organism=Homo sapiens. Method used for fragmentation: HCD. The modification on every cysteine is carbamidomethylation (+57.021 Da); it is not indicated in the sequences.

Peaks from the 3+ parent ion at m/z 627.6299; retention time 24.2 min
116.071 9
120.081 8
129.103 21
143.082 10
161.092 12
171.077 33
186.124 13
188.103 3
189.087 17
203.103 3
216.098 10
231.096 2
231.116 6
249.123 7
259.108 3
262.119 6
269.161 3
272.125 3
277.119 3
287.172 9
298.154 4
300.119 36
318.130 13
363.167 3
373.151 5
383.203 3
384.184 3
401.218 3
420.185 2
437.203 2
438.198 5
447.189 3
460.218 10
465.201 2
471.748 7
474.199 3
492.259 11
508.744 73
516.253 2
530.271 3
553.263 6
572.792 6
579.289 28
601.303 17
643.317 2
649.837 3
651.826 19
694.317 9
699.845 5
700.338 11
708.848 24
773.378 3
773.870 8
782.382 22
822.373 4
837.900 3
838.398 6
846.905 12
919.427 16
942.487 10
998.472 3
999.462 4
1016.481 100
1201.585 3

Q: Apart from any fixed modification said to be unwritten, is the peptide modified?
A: Nope.

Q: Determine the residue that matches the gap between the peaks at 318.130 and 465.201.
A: The gap equals 147.071 and corresponds to phenylalanine (F), which has a residue mass of 147.068.

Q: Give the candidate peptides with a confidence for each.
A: STEFNTGKPPQDSPYGR (confidence 0.99)

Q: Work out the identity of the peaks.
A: 120.081 [immonium F] | 161.092 [a2] | 171.077 [b2-H2O] | 186.124 [int(GK)] | 188.103 [int(NT-CO)] | 189.087 [b2] | 203.103 [int(TE-CO)] | 216.098 [int(NT)] | 231.096 [int(TE)] | 249.123 [int(EF-CO)] | 259.108 [int(EF-H2O)] | 262.119 [int(FN)] | 269.161 [int(TGK-H2O)] | 277.119 [int(EF)] | 287.172 [int(TGK)] | 300.119 [b3-H2O] | 318.130 [b3] | 363.167 [int(FNT)] | 401.218 [int(NTGK)] | 437.203 [a4] | 438.198 [int(PPQD)] | 447.189 [b4-H2O] | 460.218 [y8(2+)] | 465.201 [b4] | 492.259 [y4] | 508.744 [y9(2+)] | 572.792 [y10(2+)] | 579.289 [y5] | 601.303 [y11(2+)] | 643.317 [y12-NH3(2+)] | 651.826 [y12(2+)] | 694.317 [y6] | 699.845 [y13-H2O(2+)] | 700.338 [y13-NH3(2+)] | 708.848 [y13(2+)] | 773.378 [y14-H2O(2+)] | 773.870 [y14-NH3(2+)] | 782.382 [y14(2+)] | 822.373 [y7] | 837.900 [y15-H2O(2+)] | 838.398 [y15-NH3(2+)] | 846.905 [y15(2+)] | 919.427 [y8] | 998.472 [y9-H2O] | 999.462 [y9-NH3] | 1016.481 [y9]